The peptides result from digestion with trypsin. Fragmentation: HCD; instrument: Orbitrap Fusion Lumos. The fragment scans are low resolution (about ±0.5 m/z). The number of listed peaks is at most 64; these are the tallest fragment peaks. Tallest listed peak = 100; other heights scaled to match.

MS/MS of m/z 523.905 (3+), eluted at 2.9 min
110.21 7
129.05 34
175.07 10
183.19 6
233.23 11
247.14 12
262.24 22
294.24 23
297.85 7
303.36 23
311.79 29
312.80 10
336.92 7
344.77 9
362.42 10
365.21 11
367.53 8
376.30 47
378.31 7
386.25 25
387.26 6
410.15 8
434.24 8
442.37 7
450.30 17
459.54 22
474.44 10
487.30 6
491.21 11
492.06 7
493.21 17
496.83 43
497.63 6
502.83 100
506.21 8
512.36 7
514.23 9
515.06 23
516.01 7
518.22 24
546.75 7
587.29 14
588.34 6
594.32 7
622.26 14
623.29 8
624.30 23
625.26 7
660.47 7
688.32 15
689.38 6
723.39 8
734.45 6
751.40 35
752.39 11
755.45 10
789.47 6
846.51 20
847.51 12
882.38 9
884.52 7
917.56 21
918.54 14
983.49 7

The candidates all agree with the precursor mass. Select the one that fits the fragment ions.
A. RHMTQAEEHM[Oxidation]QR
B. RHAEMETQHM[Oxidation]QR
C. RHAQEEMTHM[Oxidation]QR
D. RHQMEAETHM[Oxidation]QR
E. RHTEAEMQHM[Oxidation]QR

Option: C; peptide: RHAQEEMTHM[Oxidation]QR.

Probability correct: 0.99
Marked peaks:
H immonium: 110.21
a1: 129.05
y1: 175.07
b3(2+): 183.19
b4(2+): 247.14
b2: 294.24
b5(2+): 311.79
y5(2+): 344.77
b3: 365.21
b6(2+): 376.30
y6(2+): 410.15
y3: 450.30
b4: 493.21
prec-H2O(3+): 518.22
y4: 587.29
y4 isotope: 588.34
b5: 622.26
y5: 688.32
b6: 751.40
b6 isotope: 752.39
b7: 882.38
b8: 983.49